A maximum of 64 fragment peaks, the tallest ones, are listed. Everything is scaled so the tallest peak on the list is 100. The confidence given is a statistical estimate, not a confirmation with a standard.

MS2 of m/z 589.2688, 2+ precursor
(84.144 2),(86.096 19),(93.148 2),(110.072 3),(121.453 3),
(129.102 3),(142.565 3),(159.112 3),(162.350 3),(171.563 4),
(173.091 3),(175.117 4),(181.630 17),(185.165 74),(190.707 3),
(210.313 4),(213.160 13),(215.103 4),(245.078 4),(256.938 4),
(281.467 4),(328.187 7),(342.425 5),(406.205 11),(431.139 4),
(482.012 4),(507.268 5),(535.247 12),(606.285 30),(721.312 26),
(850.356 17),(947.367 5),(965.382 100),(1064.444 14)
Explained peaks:
86.10: imm(L/I)
175.12: y1
185.17: a2
213.16: b2
215.10: VD internal
245.08: DE internal
328.19: b3
406.21: y4
431.14: DEDA internal
535.25: y5
606.29: y6
721.31: y7
850.36: y8
947.37: y9-H2O
965.38: y9
1064.44: y10
Call: LVDEDAESSGR - 0.99
Modifications: none; Chemical formula: C46H76N14O22; Error: -2.4 ppm; Cleavages seen: 8 of 10; Observed mass: 1176.523 Da; Order not shown by the fragments: S8-G10

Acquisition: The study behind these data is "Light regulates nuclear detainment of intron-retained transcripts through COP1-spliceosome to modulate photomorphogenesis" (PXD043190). This one is from Arabidopsis thaliana. Proteins were cut into peptides with trypsin. Fragment spectra were generated by HCD and measured on Orbitrap Fusion.